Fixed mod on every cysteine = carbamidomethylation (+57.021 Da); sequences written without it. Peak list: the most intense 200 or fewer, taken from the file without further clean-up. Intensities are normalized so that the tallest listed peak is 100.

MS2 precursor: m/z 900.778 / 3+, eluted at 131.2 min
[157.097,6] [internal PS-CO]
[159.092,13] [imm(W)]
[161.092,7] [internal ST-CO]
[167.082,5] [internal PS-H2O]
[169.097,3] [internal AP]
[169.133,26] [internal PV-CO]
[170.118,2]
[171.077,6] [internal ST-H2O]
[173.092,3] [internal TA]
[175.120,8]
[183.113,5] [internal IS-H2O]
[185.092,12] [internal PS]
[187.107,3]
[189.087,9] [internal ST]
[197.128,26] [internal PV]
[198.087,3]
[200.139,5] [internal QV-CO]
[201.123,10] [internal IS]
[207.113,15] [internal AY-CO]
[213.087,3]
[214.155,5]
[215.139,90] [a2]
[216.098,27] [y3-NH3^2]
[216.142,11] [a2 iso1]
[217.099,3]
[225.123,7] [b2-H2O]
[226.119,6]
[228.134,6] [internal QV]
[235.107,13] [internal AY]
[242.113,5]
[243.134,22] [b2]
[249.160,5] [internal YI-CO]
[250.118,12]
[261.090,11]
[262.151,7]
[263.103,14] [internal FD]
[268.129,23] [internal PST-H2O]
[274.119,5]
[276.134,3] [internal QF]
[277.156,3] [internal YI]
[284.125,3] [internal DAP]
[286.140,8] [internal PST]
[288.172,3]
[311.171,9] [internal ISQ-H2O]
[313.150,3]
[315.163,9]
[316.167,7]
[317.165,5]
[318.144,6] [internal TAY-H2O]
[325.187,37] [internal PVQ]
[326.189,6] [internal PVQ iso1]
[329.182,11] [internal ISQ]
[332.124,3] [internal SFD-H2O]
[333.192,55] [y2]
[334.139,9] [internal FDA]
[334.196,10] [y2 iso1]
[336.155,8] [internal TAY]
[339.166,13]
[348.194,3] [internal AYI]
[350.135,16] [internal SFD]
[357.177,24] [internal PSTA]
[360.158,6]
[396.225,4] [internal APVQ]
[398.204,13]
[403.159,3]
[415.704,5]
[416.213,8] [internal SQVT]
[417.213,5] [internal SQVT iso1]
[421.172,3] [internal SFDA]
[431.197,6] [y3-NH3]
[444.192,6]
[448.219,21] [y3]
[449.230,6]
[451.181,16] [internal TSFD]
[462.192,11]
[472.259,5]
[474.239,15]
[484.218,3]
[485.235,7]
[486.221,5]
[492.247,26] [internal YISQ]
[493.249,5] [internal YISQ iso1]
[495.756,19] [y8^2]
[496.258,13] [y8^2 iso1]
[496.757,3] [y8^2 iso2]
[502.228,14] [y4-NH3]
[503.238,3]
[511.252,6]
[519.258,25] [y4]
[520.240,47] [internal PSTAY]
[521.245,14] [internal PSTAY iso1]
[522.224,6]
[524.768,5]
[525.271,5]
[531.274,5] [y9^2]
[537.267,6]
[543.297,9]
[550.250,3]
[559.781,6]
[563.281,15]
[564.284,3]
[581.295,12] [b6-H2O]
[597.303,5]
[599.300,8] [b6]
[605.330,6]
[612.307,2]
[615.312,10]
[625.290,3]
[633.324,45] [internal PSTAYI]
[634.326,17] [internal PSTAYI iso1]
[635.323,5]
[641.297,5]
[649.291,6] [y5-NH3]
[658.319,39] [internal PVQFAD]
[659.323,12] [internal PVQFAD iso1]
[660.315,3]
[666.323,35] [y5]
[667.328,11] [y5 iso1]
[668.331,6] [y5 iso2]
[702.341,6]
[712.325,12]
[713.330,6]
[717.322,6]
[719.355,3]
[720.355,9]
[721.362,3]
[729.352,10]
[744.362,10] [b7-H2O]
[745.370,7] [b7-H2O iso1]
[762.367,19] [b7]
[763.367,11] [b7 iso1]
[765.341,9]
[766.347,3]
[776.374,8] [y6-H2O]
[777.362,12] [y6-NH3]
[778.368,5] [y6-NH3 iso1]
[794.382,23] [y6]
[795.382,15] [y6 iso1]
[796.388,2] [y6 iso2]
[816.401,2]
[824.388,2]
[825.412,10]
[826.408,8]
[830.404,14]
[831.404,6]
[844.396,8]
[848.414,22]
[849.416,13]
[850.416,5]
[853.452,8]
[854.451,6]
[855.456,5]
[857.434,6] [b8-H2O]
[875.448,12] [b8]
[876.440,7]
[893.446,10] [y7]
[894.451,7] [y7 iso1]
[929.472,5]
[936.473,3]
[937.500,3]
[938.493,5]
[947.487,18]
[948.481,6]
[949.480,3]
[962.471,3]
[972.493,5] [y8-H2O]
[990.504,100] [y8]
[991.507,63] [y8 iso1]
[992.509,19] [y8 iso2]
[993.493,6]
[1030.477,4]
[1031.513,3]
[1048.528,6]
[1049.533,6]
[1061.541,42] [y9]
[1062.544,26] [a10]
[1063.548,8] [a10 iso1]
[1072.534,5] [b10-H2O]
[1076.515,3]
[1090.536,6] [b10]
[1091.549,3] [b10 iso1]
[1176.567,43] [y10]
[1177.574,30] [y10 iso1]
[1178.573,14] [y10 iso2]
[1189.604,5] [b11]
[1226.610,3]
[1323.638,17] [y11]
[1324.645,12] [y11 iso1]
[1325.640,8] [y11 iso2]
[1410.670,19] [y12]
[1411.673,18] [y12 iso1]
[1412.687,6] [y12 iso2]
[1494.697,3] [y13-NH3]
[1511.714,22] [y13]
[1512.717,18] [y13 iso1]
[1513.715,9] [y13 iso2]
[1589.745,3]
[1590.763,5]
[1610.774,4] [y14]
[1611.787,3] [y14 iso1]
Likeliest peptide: EIPSTAYISQVTSFDAPVQFADWK
Confidence: almost certain, 99%
Elemental formula: C125H182N28O39; Calculated monoisotopic mass: 2699.3119 Da; Bonds covered: 17 of 23; Source protein: Tol-Pal system protein TolB (tolB, Q5LNU4); Residues: 75-98; Precursor neutral mass: 2699.312 Da
Probable co-eluting peptide: MEVAAPDPQVATDFSNSLLSYAESR (3+, m/z 900.09): y1 = 175.120, b2 = 261.090, y2 = 262.151, b3 = 360.158, y5 = 625.290, y6 = 712.325, y7 = 825.412, y8 = 938.493, y14 = 1589.745

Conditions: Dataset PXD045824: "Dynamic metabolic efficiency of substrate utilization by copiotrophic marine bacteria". Organisms in this study: Alteromonas macleodii and Ruegeria pomeroyi DSS-3. Recorded for this sample: strain: DSS-3; material: cells; medium: acetate. The proteins had been digested by trypsin. The instrument used was Orbitrap Fusion.